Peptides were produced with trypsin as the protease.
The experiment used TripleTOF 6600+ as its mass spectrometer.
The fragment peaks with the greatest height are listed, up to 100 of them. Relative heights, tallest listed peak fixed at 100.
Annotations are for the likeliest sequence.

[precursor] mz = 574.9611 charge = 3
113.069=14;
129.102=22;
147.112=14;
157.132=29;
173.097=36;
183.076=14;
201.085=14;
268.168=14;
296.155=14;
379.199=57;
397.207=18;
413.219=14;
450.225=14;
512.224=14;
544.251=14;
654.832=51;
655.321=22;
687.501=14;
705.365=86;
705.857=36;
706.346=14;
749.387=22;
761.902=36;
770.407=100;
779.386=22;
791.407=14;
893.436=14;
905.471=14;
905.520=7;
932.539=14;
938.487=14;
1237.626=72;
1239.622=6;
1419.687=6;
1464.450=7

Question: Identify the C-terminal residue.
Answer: The residue is lysine (K).

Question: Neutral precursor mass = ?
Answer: First m/z − 1.00728, then × 3: 1721.861 Da.

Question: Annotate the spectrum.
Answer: 147.112 y1+ +K | 791.407 y6+ | 938.487 y7+ +F | 1237.626 y10+ +PTT | 654.832 y11++ +A | 705.365 y12++ +T | 761.902 y13++ +I | 201.085 b2+ +EA | 129.102 y1-H2O+ | 183.076 b2-H2O+ | 296.155 b3-H2O+ | 397.207 b4-H2O+

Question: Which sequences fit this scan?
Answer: EAITAPTTFDYTHKK (0.99)

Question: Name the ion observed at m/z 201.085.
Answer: m/z: 201.085 | Ion: b2+ | Description: the first 2 residues (EA), charge 1+

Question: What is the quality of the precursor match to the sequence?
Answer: Calculated m/z: 574.9614; error: -0.6 ppm.

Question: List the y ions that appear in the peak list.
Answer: y1, y6, y7, y10, y11, y12 and y13.

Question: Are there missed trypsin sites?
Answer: 1 missed, following K14.